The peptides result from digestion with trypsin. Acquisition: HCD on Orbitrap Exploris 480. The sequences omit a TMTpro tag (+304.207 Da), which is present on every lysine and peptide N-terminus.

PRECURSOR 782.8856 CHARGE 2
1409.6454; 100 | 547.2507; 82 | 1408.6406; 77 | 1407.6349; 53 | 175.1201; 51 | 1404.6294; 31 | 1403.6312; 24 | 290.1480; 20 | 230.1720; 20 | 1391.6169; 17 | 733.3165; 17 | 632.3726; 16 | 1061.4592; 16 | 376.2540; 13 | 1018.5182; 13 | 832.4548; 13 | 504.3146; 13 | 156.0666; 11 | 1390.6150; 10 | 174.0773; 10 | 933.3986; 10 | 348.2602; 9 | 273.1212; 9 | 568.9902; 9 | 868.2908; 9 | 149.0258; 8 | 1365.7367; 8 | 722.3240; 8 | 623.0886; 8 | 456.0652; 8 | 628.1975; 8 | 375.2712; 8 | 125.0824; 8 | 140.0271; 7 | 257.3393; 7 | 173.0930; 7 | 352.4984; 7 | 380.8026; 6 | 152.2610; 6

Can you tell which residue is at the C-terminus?
That is arginine (R).

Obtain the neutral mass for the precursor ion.
That works out to 1563.757 Da: (m/z − 1.00728) × 2.

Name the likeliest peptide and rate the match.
{"AQQAEADQEDR": "almost certain, 99%"}

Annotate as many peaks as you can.
175.1201 y1, 273.1212 y2-NH3, 290.1480 y2, 348.2602 a1, 376.2540 b1, 504.3146 b2, 547.2507 y4, 632.3726 b3, 733.3165 y6, 832.4548 b5, 933.3986 y8, 1018.5182 b7, 1061.4592 y9

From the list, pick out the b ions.
b1, b2, b3, b5 and b7.